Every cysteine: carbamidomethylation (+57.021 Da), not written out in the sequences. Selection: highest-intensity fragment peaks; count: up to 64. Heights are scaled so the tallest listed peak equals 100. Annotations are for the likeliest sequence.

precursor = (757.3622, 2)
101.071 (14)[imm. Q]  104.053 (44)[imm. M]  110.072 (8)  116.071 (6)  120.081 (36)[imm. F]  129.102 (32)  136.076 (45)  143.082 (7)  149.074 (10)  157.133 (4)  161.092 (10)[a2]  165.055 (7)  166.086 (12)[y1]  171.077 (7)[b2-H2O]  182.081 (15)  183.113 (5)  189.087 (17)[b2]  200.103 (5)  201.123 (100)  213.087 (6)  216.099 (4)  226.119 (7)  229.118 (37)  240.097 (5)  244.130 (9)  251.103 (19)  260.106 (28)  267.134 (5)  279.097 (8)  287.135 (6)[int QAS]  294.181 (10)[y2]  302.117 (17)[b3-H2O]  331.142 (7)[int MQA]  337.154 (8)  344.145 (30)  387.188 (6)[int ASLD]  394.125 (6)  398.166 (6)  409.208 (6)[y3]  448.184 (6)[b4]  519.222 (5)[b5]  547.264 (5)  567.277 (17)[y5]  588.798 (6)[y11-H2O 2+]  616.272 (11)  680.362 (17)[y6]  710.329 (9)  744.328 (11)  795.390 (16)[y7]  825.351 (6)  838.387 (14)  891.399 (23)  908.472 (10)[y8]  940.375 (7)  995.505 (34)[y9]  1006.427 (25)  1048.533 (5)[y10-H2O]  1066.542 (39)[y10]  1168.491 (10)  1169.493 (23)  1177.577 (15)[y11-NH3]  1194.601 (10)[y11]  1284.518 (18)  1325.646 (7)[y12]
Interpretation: STMQASLDLGTDKF
Posterior probability: 0.99
Alternatives: nothing close
Calculated mass: 1512.7130 Da; Cleavages seen: 11 of 13; Protein match: ATP-dependent RNA helicase DDX1 (DDX1, Q92499); Location: 150-163

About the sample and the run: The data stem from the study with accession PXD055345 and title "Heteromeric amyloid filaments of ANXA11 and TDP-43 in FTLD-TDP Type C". The sample originates from Homo sapiens. Conditions of this sample: material: prefrontal cortex, sarkosyl-insoluble filament extract; clinical group: FTLD-TDP type C; extract: sarkosyl-insoluble, chymotrypsin digest; fraction: 3. The protease used was chymotrypsin. The instrument was Q Exactive Plus, and the fragmentation method was HCD.